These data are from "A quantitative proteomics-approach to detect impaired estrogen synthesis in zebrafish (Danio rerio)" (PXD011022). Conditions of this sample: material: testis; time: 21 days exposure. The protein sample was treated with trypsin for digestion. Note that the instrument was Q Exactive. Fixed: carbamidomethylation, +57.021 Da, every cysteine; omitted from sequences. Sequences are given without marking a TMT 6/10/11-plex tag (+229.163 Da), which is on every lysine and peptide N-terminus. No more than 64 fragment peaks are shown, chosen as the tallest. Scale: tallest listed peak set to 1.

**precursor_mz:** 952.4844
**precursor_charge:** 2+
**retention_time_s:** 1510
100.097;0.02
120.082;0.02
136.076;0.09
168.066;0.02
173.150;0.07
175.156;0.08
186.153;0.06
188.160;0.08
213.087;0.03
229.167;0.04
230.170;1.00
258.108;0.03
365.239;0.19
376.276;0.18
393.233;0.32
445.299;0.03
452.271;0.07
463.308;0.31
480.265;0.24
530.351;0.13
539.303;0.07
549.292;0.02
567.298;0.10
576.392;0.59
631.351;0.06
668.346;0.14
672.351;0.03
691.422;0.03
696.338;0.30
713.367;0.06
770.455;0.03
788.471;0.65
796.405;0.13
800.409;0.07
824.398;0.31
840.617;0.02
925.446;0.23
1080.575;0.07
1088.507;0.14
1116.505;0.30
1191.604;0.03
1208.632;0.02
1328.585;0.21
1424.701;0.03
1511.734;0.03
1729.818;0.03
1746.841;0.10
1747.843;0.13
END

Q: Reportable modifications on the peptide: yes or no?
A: No.

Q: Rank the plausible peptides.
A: YSSEQEYPDLSK [99%]

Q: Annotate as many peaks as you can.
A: 136.08: Imm-Y, 213.09: internal PD, 230.17: cleaved tag, 258.11: internal EQ, 365.24: a1, 376.28: y1, 393.23: b1, 445.30: y2-H2O, 452.27: a2, 463.31: y2, 480.27: b2, 539.30: a3, 549.29: b3-H2O, 567.30: b3, 576.39: y3, 668.35: a4, 691.42: y4, 696.34: b4, 770.46: y5-H2O, 788.47: y5, 796.41: a5, 824.40: b5, 1080.58: y7, 1088.51: a7, 1116.51: b7, 1191.60: y8-NH3, 1208.63: y8, 1328.59: b9, 1424.70: y10, 1511.73: y11

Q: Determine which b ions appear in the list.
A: b1, b2, b3, b4, b5, b7 and b9.

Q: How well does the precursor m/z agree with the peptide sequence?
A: A theoretical m/z of 952.4881 puts the error at -3.9 ppm.